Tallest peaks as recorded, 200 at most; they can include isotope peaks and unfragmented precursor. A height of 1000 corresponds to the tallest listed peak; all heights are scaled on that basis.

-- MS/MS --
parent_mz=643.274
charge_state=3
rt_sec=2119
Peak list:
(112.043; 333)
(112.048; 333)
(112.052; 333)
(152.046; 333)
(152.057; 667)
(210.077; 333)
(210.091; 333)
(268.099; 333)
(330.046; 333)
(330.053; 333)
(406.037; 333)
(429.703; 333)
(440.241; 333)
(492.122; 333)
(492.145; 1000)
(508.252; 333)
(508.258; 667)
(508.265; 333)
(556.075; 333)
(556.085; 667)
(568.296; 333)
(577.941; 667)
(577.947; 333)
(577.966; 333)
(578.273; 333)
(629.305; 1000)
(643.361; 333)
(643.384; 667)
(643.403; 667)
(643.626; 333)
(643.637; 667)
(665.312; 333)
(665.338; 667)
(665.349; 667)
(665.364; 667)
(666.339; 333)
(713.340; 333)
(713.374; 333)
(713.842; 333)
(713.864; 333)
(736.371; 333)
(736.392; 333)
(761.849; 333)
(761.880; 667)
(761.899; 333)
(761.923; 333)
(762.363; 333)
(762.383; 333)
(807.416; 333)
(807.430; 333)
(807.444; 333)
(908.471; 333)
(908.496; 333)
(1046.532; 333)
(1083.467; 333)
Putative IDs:
#1 S[Phospho]AS[Phospho]PPAPDHTAAPQQHR (near certain)
Formula: C74H116N26O31P2
Matched intensity: 24%
Bond coverage: 9 of 16
Source protein: SNF2 super family (CHLRE_12g537671v5, A0A2K3D5A0)
Measured neutral mass: 1926.800 Da
Identified fragments:
629.305	y11++
508.258	y14+++
665.349	y5
761.880	y14++
406.037	b3
440.241	y3
568.296	y4
713.340	y13++
713.842	y13++ M+1
736.392	y6
807.416	y7
908.471	y8

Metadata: Taxonomy: Chlamydomonas reinhardtii. Phosphoproteomics of Chlamydomonas reinhardtii wild type and phototropin mutant cells to find kinases in the phototropin signaling pathway. Cells were dark acclimated and then exposed to blue light. Proteolysis: trypsin. The spectra were recorded on TripleTOF 5600.